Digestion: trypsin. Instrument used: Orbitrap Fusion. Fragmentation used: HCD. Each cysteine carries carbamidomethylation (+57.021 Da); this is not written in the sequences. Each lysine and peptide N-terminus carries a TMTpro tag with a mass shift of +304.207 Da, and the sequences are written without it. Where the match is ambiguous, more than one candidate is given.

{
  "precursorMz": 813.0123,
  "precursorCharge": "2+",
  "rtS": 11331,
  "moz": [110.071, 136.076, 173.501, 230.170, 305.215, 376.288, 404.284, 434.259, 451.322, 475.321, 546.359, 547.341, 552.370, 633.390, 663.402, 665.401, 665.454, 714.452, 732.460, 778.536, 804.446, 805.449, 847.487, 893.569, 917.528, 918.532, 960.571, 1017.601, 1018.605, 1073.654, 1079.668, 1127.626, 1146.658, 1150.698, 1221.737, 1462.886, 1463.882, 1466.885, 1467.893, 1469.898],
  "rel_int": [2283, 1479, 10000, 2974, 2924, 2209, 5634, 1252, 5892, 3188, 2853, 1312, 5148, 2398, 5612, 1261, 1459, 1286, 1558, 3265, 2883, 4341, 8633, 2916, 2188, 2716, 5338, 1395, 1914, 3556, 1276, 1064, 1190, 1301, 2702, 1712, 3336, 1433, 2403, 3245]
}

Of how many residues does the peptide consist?
The peptide has 10 residues.

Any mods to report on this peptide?
No modifications to list.

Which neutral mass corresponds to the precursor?
The value is 1624.010 Da, the product of (m/z − 1.00728) and 2.

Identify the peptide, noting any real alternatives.
VAASVDLITK
ID confidence: almost certain
Alternatives: n/a

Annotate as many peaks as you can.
{"847.49": "b6", "451.32": "y1", "404.28": "b1", "960.57": "b7", "552.37": "y2", "1073.65": "b8", "778.54": "y4", "475.32": "b2", "305.22": "tag ion", "893.57": "y5", "546.36": "b3", "1221.74": "y9", "633.39": "b4", "376.29": "a1", "732.46": "b5", "665.45": "y3", "1150.70": "y8", "714.45": "b5-H2O", "1079.67": "y7"}

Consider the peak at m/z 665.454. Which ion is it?
You are looking at y3 at m/z 665.454, which corresponds to the last 3 residues (ITK), charge 1+.

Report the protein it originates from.
Fatty acid synthase (Fasn, P19096), residues 2390 to 2399.

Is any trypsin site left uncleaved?
The peptide contains none.

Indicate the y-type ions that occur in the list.
y1, y2, y3, y4, y5, y7, y8 and y9.